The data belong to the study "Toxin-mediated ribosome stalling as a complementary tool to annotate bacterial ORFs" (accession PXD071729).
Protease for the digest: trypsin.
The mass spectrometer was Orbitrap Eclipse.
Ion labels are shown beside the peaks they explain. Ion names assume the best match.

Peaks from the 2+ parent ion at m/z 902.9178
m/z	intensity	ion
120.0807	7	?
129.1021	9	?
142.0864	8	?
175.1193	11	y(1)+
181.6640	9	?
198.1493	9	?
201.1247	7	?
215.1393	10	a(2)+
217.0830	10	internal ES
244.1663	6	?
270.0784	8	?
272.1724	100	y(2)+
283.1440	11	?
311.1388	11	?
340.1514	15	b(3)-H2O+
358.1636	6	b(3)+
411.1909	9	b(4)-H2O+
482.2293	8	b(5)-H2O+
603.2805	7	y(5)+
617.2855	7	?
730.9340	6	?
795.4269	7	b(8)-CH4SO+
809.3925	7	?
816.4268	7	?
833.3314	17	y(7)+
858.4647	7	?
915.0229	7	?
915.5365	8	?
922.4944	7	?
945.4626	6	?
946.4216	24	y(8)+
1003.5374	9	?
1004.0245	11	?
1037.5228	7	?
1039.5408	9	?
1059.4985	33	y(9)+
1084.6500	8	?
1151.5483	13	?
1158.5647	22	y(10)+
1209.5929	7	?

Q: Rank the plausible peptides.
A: ELDAAM[Oxidation]VLIDDESDPR
Assignment confidence: secure

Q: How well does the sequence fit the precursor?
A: Calculation gives m/z 902.9171, hence an error of +0.8 ppm.

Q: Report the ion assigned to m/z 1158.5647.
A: The m/z 1158.5647 peak is y(10)+, meaning the last 10 residues (VLIDDESDPR), charge 1+.

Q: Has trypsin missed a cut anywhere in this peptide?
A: None present.